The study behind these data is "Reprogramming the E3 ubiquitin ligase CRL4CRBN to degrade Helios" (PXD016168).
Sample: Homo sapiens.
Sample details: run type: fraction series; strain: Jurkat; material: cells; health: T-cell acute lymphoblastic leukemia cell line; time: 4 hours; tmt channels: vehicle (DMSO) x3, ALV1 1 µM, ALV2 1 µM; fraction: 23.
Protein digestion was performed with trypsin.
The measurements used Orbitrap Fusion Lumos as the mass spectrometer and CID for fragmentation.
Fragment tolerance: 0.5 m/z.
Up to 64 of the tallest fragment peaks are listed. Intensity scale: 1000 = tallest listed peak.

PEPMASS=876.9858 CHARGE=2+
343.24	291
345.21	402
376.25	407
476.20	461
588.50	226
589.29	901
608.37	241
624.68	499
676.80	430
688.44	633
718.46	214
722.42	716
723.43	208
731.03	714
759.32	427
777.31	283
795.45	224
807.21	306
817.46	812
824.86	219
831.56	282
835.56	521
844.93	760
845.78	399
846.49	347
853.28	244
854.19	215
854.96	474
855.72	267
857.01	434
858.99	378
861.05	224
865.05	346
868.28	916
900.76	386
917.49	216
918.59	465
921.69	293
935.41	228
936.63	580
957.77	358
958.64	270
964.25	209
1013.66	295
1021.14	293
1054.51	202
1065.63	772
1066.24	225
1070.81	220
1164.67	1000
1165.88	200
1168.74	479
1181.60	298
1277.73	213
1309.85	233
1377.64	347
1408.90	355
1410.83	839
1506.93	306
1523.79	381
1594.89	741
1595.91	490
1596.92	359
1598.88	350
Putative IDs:
1. [TMT6plex]-DMIVETLNTMK[TMT6plex] 99%
Modifications: a TMT 6/10/11-plex tag on the N-terminus and a TMT 6/10/11-plex tag on K11
Chemical formula: C70[13C]8H135N15[15N]2O23S2
Monoisotopic mass: 1751.9567 Da
Error: +0.2 ppm
Matched intensity: 39%
Bond coverage: 9 of 10
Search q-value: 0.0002
Protein match: Dual serine/threonine and tyrosine protein kinase (DSTYK, Q6XUX3)
Position in protein: 418-428
Taxon: Homo sapiens
Precursor neutral mass: 1751.957 Da
Order taken from the database: T9-M10
Identified fragments:
343.24	291 <?>
345.21	402 <b1>
376.25	407 <y1>
476.20	461 <b2>
588.50	226 <?>
589.29	901 <b3>
608.37	241 <y3>
624.68	499 <?>
676.80	430 <?>
688.44	633 <b4>
718.46	214 <?>
722.42	716 <y4>
723.43	208 <y4+i>
731.03	714 <?>
759.32	427 <?>
777.31	283 <?>
795.45	224 <?>
807.21	306 <?>
817.46	812 <b5>
824.86	219 <?>
831.56	282 <?>
835.56	521 <y5>
844.93	760 <?>
845.78	399 <?>
846.49	347 <?>
853.28	244 <?>
854.19	215 <?>
854.96	474 <?>
855.72	267 <?>
857.01	434 <?>
858.99	378 <?>
861.05	224 <?>
865.05	346 <?>
868.28	916 <p-H2O(2+)>
900.76	386 <?>
917.49	216 <?>
918.59	465 <b6>
921.69	293 <?>
935.41	228 <?>
936.63	580 <y6>
957.77	358 <?>
958.64	270 <?>
964.25	209 <?>
1013.66	295 <b7-H2O>
1021.14	293 <?>
1054.51	202 <?>
1065.63	772 <y7>
1066.24	225 <?>
1070.81	220 <?>
1164.67	1000 <y8>
1165.88	200 <?>
1168.74	479 <?>
1181.60	298 <?>
1277.73	213 <y9>
1309.85	233 <?>
1377.64	347 <b10>
1408.90	355 <y10>
1410.83	839 <?>
1506.93	306 <?>
1523.79	381 <?>
1594.89	741 <?>
1595.91	490 <?>
1596.92	359 <?>
1598.88	350 <?>